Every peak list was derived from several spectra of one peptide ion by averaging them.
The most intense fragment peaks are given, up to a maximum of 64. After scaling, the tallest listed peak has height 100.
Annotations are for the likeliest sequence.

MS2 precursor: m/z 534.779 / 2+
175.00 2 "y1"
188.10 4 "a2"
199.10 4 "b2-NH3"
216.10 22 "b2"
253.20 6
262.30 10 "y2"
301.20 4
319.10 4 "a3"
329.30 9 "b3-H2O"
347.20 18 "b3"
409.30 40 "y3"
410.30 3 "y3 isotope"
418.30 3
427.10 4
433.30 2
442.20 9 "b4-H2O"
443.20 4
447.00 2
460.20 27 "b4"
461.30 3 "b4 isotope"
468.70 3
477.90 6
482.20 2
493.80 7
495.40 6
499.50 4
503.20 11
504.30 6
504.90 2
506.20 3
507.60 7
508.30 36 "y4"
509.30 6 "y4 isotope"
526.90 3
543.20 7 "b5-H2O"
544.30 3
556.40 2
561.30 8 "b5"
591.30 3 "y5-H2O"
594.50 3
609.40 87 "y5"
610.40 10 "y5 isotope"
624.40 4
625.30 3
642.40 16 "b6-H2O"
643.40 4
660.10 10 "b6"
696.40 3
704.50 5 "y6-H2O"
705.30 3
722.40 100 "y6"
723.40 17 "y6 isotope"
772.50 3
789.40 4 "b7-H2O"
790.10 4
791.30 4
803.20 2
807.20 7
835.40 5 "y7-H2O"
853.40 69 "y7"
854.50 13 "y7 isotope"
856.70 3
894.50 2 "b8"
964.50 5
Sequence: NTMLTVFSR
Conf.: confident, 99%
PTMs: none
Molecular formula: C46H77N13O14S
Calculated mass: 1067.5434 Da
Explained intensity: 80%
Bonds covered: 7 of 8
Source protein: Phosphoethanolamine transferase EptC (eptC, P0CB39)
Location: 337-345

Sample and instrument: The biological material was derived from Escherichia coli. Fragment ions were generated by CID. Expect fragment mass errors of up to 0.5 m/z.